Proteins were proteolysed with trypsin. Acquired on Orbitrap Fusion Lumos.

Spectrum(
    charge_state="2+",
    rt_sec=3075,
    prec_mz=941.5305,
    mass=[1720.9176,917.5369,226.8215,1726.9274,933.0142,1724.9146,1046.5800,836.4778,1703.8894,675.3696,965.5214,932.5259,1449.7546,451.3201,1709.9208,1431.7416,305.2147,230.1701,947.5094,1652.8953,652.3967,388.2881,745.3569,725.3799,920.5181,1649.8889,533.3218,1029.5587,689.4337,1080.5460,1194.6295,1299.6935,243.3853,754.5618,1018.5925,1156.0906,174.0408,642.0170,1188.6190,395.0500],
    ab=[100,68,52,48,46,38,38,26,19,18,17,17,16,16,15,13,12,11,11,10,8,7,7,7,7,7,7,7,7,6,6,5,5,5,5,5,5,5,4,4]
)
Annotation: 451.3201 (y(1) +K(tmtpro)) | 652.3967 (y(3) +SN) | 836.4778 (y(5) +PS) | 965.5214 (y(6) +E) | 1080.5460 (y(7) +D) | 675.3696 (y(9)++ +RL) | 533.3218 (b(2) +(tmtpro)-LD) | 917.5369 (b(5) +RLD) | 1046.5800 (b(6) +E) | 1431.7416 (b(10)) | 947.5094 (y(6)-H2O) | 1029.5587 (b(6)-NH3) | 1299.6935 (b(9)-H2O) | 932.5259 (prec-H2O++) | 933.0142 (prec-NH3++) | 305.2147 (cleaved tag)
Top hit: (tmtpro)-LDRLDEPSSNK(tmtpro)
Probability correct: 99%
Modified residues: a TMTpro tag on the N-terminus and a TMTpro tag on K11; Elemental formula: C68[13C]14H138N18[15N]4O27; Calculated monoisotopic mass: 1881.0453 Da; Bonds covered: 6 of 10; Measured neutral mass: 1881.046 Da